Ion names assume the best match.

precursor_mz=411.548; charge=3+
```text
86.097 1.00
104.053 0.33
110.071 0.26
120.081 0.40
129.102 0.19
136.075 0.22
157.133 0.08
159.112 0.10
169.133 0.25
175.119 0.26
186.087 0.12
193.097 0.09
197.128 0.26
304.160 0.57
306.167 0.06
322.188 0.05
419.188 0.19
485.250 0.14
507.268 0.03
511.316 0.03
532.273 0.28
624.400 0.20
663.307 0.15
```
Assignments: {"175.119": "y1+ +R", "304.160": "y2+ +E", "419.188": "y3+ +D", "532.273": "y4+ +L", "663.307": "y5+ +M", "186.087": "b2+ +AN", "86.097": "imm. L/I", "104.053": "imm. M"}
Match: ANVATLMLDER (confidence 0.99)
Modifications: none; Calculated mass: 1231.6231 Da; Explained intensity: 55%; Bonds covered: 6 of 10; Protein: endopeptidase La (PP_0680, Q88Q18); Protein positions: 720-730; Protein's organism: Pseudomonas putida; Measured neutral mass: 1231.622 Da; Order not fixed by the main ion series: A1-N2, V3-L6

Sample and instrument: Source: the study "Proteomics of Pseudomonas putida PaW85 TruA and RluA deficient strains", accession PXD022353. Species: Pseudomonas putida KT2440. Conditions of this sample: strain: PaW85 (KT2440 isogenic); material: whole cells; genotype: wild type; medium: M9 glucose + casamino acids; time: mid-log phase. Proteolytic enzyme: trypsin. Measurements were performed with LTQ Orbitrap XL as the instrument.